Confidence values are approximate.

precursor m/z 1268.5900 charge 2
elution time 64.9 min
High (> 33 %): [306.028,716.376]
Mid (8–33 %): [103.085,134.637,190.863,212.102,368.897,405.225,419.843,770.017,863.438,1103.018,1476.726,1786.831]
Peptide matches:
  EMAPNMAEWDQKELFPVDVMR (probable, 90%)
Mods: none; Formula: C111H170N28O34S3; Monoisotopic mass: 2535.1596 Da; Precursor mass error: +2.3 ppm; Bond coverage: 4 of 20; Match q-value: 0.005; Observed mass: 2535.165 Da; Order not shown by the fragments: E1-A3, P4-L14, P16-D18, V19-R21
Annotated peaks: 212.10 internal-PN, 405.23 y3, 716.38 y6, 863.44 y7, 1103.02 y18++

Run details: The sample under study is from Homo sapiens. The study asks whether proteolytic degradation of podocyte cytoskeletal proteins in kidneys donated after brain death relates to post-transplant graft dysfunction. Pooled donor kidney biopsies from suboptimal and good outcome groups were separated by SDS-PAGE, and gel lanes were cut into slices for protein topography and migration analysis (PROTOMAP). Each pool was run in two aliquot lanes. Conditions of this sample: run type: fraction series; material: kidney cortex biopsy, pooled; fraction: gel slice 16. Proteins were cut into peptides with trypsin. These spectra were measured on Q Exactive HF.